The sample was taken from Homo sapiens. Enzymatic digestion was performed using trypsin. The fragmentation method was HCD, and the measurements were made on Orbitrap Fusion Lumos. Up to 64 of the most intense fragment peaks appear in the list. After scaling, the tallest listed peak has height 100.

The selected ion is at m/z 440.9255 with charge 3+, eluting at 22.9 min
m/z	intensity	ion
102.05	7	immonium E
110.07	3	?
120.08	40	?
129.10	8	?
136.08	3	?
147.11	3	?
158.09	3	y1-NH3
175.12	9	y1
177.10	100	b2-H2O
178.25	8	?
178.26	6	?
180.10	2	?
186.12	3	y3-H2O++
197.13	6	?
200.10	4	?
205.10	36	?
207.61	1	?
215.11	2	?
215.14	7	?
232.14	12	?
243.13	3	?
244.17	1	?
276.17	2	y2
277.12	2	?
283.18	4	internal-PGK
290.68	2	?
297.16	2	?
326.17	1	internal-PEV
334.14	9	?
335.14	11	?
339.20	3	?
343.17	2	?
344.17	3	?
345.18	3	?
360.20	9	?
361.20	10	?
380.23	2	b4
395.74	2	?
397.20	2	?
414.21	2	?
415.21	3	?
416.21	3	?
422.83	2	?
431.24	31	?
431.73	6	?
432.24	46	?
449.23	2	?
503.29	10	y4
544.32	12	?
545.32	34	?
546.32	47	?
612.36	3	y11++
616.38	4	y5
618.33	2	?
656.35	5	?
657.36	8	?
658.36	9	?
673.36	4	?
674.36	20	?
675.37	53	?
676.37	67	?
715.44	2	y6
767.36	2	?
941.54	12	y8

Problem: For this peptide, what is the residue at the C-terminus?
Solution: It is arginine (R).

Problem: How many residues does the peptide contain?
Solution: 12 amino acid residues.

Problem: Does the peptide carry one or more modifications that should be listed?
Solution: The answer is no.

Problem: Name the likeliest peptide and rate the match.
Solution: PPGKPEVINITR (near certain, 99%)

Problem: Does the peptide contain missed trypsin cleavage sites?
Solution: Zero missed sites.

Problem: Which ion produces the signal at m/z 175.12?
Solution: m/z 175.12, ion y1, the last residue (R), charge 1+.

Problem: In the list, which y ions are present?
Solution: y1, y2, y4, y5, y6, y8 and y11.

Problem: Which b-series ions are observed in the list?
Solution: b4.